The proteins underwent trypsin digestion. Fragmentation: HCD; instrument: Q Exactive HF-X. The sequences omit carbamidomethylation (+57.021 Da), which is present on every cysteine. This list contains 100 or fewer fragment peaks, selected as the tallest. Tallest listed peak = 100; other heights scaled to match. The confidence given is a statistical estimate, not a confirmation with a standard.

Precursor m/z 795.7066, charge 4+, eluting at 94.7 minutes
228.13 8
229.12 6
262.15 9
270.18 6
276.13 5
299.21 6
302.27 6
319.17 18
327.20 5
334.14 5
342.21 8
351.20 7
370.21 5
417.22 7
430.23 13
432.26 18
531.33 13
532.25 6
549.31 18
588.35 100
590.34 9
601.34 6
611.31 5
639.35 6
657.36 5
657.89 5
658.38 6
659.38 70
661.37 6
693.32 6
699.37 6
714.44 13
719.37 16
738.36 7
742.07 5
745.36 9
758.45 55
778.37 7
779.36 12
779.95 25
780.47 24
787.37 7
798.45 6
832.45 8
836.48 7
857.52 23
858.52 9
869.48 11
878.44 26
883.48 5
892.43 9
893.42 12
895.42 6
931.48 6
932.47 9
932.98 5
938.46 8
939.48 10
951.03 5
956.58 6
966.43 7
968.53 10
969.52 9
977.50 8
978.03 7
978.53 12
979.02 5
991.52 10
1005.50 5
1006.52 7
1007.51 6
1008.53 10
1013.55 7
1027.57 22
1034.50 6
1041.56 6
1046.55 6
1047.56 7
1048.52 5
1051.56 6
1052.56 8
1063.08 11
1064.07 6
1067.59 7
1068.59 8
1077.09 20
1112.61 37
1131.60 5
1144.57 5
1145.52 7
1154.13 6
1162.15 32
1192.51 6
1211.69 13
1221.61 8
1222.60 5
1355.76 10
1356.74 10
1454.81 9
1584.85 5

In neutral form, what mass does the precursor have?
Evaluating 4 × (m/z − 1.00728) gives 3178.797 Da.

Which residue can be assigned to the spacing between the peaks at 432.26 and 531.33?
Between the peaks lies a gap of 99.07, matching valine (V), for which the residue mass is 99.07.

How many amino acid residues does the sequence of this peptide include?
Peptide length = 33 residues.

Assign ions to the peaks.
m/z 588.35: y6
m/z 659.38: y7
m/z 758.45: y8
m/z 1112.61: b23++
m/z 1162.15: b24++
m/z 857.52: y9
m/z 1027.57: b21++
m/z 1077.09: b22++
m/z 319.17: y3
m/z 432.26: y4
m/z 531.33: y5
m/z 430.23: SVKD internal
m/z 1211.69: b25++
m/z 978.53: b20++ iso1
m/z 1355.76: b15
m/z 1454.81: b16
m/z 262.15: y2
m/z 969.52: b20-NH3++
m/z 228.13: GGL internal
m/z 1068.59: b22-NH3++
m/z 342.21: a5
m/z 978.03: b20++
m/z 270.18: VVA internal
m/z 956.58: y10
m/z 639.35: b8-H2O
m/z 229.12: DL internal
m/z 327.20: VVAG internal
m/z 657.36: b8
m/z 370.21: b5
m/z 742.07: b23+++

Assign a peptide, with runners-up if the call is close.
AAGGLSTVGSVKDLVVENKEVVAVVVAGVIGSR
Match confidence: 99%
Close rivals: none in contention

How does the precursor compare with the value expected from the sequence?
The error is +1.5 ppm relative to the theoretical m/z of 795.7054.

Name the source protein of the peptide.
Uncharacterized protein (Esi_0293_0017, D8LKD4), residues 159 to 191.

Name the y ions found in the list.
y2, y3, y4, y5, y6, y7, y8, y9 and y10.

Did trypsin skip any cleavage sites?
2 missed, following K12 and K19.